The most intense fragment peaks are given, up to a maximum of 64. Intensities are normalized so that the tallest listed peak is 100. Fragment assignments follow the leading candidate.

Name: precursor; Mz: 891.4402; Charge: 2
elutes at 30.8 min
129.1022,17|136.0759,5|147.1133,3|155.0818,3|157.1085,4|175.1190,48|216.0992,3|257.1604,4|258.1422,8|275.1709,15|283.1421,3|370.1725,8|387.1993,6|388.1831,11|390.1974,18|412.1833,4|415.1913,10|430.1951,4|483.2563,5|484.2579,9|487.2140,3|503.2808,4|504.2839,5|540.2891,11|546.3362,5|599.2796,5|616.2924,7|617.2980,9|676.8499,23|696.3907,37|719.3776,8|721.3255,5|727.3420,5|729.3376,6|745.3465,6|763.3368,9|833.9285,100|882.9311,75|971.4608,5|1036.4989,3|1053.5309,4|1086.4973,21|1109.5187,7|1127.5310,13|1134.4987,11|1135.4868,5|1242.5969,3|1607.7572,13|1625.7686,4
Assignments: y14²⁺ at 833.9285 | precursor-NH3²⁺ at 882.9311 | y1 at 175.1190 | y5 at 696.3907 | y11²⁺ at 676.8499 | b10 at 1086.4973 | b14 at 1607.7572 | y4 at 540.2891 | b7 at 729.3376 | b9 at 971.4608 | b4-H2O at 412.1833 | b4 at 430.1951 | y1-H2O at 157.1085 | b5 at 487.2140 | b3-H2O at 283.1421 | b11 at 1242.5969
Proposed sequence: DGKEGIEEIDRHVER
Est. probability: 99%
Modified residues: none | Molecular formula: C73H120N24O28 | Intensity explained: 60% | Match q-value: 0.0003 | Protein match: Pre-mRNA-splicing factor 38B (Prpf38b, Q80SY5) | Protein positions: 244-258

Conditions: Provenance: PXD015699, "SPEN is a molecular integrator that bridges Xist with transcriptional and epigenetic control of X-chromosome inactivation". Taxonomy: Mus musculus. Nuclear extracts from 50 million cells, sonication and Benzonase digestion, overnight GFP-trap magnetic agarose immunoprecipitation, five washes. Experimental condition: material: nuclear extract; extract: GFP-trap immunoprecipitate. Protease for the digest: trypsin. The mass spectrometer used was Q Exactive HF-X, with HCD as the fragmentation method.